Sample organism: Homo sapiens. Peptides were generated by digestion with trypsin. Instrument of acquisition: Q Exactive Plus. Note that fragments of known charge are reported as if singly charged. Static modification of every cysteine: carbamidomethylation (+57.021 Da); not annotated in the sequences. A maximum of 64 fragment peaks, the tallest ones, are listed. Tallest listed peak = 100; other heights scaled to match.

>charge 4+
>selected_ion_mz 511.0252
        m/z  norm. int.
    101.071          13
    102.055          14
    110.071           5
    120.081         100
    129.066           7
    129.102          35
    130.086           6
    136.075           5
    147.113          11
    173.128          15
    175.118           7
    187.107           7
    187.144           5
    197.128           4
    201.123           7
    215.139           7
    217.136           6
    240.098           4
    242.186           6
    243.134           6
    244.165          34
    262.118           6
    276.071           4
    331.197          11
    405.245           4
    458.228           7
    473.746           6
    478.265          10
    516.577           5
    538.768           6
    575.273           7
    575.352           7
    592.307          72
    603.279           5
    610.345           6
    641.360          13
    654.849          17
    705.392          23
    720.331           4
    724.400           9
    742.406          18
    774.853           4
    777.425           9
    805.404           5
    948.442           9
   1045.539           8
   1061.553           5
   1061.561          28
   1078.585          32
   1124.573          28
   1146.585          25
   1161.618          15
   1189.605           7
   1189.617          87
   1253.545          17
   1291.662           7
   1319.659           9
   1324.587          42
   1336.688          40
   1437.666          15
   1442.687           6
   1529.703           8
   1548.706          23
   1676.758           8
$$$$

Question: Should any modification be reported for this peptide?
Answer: No modification to report.

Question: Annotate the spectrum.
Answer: y1 +K 147.113; y2 +P 244.165; y3 +S 331.197; y4 +F 478.265; y5 +N 592.307; y6 +L 705.392; b2 +IK 242.186; b9 1061.561; b10 +Q 1189.617; b11 +F 1336.688; y1-H2O 129.102; y1-NH3 130.086; b11-NH3 1319.659; a10 1161.618; int(LE-CO) 215.139; int(LE) 243.134; int(NF) 262.118; Q immonium 101.071; E immonium 102.055; H immonium 110.071; F immonium 120.081

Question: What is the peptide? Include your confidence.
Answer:
  IKLEPHEVDQFLNFSPK | 99%

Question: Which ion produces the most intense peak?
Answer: m/z 120.081 is assigned as F immonium, that is, the immonium ion of phenylalanine.

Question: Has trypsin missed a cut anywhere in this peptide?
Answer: Missed cleavage count: 1; located after K2.

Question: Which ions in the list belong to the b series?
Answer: b2, b9, b10 and b11.